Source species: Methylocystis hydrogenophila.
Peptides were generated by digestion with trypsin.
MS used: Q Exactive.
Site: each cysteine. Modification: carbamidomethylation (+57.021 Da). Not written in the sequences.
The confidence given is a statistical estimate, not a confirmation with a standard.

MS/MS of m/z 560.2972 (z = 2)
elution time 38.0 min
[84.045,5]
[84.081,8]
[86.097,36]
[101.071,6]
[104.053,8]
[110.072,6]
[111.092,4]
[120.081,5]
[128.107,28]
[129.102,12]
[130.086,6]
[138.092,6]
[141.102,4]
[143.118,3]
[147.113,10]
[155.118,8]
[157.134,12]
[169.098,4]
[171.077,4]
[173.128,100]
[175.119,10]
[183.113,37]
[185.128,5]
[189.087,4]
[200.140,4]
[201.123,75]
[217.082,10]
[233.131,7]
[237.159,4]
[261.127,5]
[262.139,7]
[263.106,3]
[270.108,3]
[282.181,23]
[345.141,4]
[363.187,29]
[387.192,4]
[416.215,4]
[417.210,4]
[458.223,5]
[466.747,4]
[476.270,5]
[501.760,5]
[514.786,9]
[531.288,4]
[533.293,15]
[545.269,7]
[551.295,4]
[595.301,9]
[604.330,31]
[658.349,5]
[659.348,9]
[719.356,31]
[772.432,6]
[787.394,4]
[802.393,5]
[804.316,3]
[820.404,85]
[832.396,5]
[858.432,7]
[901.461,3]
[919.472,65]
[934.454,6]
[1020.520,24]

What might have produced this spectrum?
* VTVTDAGITDK - 99%

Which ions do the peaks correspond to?
173.128 a(2), 820.404 y(8), 201.123 b(2), 919.472 y(9), 183.113 b(2)-H2O, 86.097 L/I immonium, 719.356 y(7), 604.330 y(6), 363.187 y(3), 1020.520 y(10), 282.181 b(3)-H2O, 533.293 y(5), 129.102 y(1)-H2O, 147.113 y(1), 217.082 int(TD), 84.081 K-NH3 immonium, 262.139 y(2), 130.086 y(1)-NH3, 802.393 y(8)-H2O, 501.760 y(10)-H2O²⁺, 476.270 y(4), 345.141 int(TDAG), 189.087 int(TD-CO), 551.295 p-H2O²⁺, 901.461 y(9)-H2O